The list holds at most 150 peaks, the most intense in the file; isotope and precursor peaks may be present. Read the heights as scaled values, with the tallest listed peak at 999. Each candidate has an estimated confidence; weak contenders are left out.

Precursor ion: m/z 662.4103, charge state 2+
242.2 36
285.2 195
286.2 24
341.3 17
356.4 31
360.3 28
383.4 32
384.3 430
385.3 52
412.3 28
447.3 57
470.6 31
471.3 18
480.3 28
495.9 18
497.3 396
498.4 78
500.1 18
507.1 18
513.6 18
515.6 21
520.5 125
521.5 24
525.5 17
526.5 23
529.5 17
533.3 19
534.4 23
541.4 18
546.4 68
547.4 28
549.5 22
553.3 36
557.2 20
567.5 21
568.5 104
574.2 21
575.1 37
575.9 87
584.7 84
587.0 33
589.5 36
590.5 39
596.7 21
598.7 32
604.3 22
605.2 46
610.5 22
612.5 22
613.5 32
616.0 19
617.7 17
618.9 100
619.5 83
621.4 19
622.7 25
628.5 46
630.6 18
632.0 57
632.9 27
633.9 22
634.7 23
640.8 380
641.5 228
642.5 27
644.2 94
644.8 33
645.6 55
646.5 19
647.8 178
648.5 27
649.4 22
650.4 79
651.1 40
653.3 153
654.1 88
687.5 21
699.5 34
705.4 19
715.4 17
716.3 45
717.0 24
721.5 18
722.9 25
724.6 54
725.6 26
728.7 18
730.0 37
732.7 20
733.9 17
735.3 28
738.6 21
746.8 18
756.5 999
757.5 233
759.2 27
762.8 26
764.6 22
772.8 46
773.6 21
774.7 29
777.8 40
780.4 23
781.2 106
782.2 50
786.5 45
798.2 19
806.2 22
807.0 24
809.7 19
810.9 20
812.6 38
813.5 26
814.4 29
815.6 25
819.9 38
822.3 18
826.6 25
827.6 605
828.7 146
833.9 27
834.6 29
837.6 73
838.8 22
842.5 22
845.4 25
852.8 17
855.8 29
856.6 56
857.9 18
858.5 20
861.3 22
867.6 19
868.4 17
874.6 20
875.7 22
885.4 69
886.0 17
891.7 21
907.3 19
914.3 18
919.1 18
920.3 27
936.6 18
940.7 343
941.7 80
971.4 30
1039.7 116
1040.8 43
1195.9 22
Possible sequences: {"[+43.0058]-LQVLAPIVSGRK": "highly likely, 90%"}
Modifications: carbamylation on the N-terminus
Formula: C59H106N18O16
Backbone bonds with an ion: 8 of 11
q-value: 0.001
From protein: UvrABC system protein A (uvrA, O34863)
Precursor neutral mass: 1322.806 Da
Fragment ions:
285.2 b(2)
360.3 y(3)
384.3 b(3)
385.3 b(3) iso1
447.3 y(4)
480.3 b(4)-NH3
497.3 b(4)
498.4 b(4) iso1
520.5 y(10)++
546.4 y(5)
547.4 y(5) iso1
568.5 b(5)
584.7 y(11)++
641.5 y(6)-H2O
648.5 b(6)-NH3
653.3 p-H2O++
756.5 y(7)
757.5 y(7) iso1
827.6 y(8)
828.7 y(8) iso1
940.7 y(9)
941.7 y(9) iso1
1039.7 y(10)
1040.8 y(10) iso1

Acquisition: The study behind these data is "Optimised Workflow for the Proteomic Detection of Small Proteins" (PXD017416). Source species: Bacillus subtilis subsp. subtilis str. 168. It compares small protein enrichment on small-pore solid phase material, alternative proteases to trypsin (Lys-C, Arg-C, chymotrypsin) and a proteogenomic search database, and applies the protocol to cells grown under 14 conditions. Conditions of this sample: strain: 168 trp+; material: cells; extract: Lys-C digest; method: LTQ Orbitrap Elite, CID. Proteins were subjected to digestion with trypsin. MS/MS fragmentation: CID. Low-resolution MS/MS; allow 0.5 m/z on fragment masses.